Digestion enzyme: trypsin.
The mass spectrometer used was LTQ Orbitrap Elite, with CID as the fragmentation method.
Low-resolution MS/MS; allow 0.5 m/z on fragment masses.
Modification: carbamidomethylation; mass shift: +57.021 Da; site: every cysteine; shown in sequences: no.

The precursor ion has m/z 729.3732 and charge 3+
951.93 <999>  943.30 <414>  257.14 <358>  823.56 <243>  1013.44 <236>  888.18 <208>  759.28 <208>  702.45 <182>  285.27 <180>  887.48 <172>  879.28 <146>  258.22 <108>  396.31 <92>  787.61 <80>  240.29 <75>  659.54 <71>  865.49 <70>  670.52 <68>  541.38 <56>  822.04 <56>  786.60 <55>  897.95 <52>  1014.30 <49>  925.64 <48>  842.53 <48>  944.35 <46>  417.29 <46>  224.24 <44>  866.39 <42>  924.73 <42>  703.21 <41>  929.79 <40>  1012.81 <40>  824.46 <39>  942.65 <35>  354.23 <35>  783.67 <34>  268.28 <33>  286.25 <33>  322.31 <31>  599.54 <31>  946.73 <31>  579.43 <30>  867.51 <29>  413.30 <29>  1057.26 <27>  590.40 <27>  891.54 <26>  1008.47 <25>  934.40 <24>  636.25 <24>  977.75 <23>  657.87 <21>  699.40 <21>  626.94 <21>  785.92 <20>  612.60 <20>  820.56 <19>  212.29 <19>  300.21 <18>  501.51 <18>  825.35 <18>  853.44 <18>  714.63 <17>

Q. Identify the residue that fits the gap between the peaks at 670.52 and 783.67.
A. The interval measures 113.15 and matches leucine or isoleucine (L/I), residue mass 113.08.

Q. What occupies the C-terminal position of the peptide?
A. Lysine (K).

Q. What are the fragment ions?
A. 257.14 = a2 | 268.28 = b2-NH3 | 285.27 = b2 | 541.38 = y4 | 612.60 = b5 | 670.52 = y5 | 699.40 = b6 | 702.45 = b11 2+ | 759.28 = b12 2+ | 783.67 = y6 | 823.56 = b13 2+ | 879.28 = b14-H2O 2+ | 888.18 = b14 2+ | 951.93 = y15 2+ or b15 2+

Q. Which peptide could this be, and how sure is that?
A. RKPETSFWEKNLEEQHK 0.99

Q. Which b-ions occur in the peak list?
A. b2, b5, b6, b11, b12, b13 and b14.

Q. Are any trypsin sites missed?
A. The enzyme failed to cut after R1 and K10, giving a count of 2.

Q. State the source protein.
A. Cardiomyopathy-associated protein 5 (Cmya5, Q70KF4), residues 2961 to 2977.

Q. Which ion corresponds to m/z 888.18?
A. The ion observed at m/z 888.18 is b14 2+. It represents the first 14 residues (RKPETSFWEKNLEE), charge 2+.